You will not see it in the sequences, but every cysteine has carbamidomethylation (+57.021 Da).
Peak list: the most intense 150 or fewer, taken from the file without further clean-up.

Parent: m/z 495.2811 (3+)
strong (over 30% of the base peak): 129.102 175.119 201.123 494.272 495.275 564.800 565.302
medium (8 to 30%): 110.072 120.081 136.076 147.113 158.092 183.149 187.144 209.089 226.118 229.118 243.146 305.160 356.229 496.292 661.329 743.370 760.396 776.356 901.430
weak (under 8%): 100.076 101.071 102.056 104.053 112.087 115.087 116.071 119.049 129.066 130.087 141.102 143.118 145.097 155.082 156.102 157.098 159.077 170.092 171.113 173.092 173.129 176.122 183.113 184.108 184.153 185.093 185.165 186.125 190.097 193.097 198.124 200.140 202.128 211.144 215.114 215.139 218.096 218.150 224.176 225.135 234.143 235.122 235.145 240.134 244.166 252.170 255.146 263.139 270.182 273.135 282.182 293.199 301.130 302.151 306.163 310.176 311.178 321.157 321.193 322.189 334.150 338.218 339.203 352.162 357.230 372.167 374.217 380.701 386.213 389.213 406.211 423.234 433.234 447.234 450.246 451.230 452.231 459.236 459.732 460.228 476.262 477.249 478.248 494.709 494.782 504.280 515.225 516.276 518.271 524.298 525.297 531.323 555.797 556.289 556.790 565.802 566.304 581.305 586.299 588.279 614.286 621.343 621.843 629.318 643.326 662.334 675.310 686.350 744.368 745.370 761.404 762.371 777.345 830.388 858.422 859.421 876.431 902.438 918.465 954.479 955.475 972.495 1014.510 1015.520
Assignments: y1 = 175.119, y3 = 386.213, y6 = 760.396, y6^2+ = 380.701, y8 = 918.465, y8^2+ = 459.732, y9^2+ = 516.276, y10^2+ = 564.800, y11^2+ = 621.343, b2 = 243.146, b3 = 356.229, y1-17 = 158.092, y6-17 = 743.370, y7-17 = 830.388, y8-17 = 901.430, y9-17 = 1014.510, y10-18^2+ = 555.797, y10-17^2+ = 556.289, b2-18 = 225.135, b2-17 = 226.118, b3-18 = 338.218, b3-17 = 339.203, p^3+ = 495.275, internal PIA = 282.182, immonium M = 104.053, immonium R-17 = 112.087, y1 13C = 176.122, b3 13C = 357.230, y10-17^2+ 13C = 556.790, y10^2+ 13C = 565.302, y10^2+ 13C2 = 565.802, y10^2+ 13C3 = 566.304, y11^2+ 13C = 621.843, y6-17 13C = 744.368, y6-17 13C2 = 745.370, y6 13C = 761.404, y8-17 13C = 902.438, y9-17 13C = 1015.520
What it could be:
  NKIPIASSMRPNR - fairly confident
Mods: none | Elemental formula: C62H110N22O18S | Mass error: +8.4 ppm | Explained intensity: 35% | Species: Neurospora crassa | Neutral mass: 1482.821 Da

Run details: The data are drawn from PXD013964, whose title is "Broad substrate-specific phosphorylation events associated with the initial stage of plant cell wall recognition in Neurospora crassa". Taxon: Neurospora crassa. Sample conditions: strain: FGSC 2489; genotype: wild type; medium: Vogel's salts, pre-grown on 2% sucrose; treatment: glucomannodextrins; dose: 2 mM; time: 2 minute. Protease: trypsin. The peptides were measured on Q Exactive.